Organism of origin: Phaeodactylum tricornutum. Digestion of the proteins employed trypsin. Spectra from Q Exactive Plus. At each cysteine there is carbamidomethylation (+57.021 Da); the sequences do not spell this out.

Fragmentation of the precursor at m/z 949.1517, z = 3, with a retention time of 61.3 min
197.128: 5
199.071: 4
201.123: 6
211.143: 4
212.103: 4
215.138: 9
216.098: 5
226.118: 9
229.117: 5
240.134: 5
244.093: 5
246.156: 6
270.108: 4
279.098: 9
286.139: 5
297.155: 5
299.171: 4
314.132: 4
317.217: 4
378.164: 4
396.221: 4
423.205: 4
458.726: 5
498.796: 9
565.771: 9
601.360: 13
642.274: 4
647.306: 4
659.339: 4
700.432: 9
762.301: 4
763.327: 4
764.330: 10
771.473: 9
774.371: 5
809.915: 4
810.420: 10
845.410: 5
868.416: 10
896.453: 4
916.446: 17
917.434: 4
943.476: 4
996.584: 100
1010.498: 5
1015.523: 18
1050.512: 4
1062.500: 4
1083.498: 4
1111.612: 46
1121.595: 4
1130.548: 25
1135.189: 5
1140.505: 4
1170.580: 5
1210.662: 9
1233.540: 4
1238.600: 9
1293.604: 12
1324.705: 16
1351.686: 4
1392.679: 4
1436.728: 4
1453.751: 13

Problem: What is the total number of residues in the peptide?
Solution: The peptide is 26 residues long.

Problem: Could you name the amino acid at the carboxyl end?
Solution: The residue is arginine (R).

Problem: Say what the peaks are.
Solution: internal-VE-28 201.123 | internal-QS 216.098 | internal-PQ 226.118 | internal-VE 229.117 | b2-17 240.134 | internal-EN 244.093 | y2 246.156 | internal-DY 279.098 | internal-AVD 286.139 | internal-PQA 297.155 | internal-QAV 299.171 | internal-VDY 378.164 | internal-PQAV 396.221 | b8^2 423.205 | b9^2 458.726 | y9^2 498.796 | b11^2 565.771 | y5 601.360 | b12^2 647.306 | y6 700.432 | y7 771.473 | b7 774.371 | b8 845.410 | b9 916.446 | p-17^3 943.476 | y9 996.584 | b10 1015.523 | y10 1111.612 | b11 1130.548 | y11 1210.662 | b12 1293.604 | y12 1324.705 | b13 1392.679 | y13-17 1436.728 | y13 1453.751

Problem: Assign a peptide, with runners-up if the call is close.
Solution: KQSQSSQAAVDYVENVDPQAVELLAR (very high)

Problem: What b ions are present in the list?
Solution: b7, b8, b9, b10, b11, b12 and b13.

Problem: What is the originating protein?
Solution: Uncharacterized protein (PTTT1_LOCUS9829, A0A8J9S1Z0), residues 139 to 164.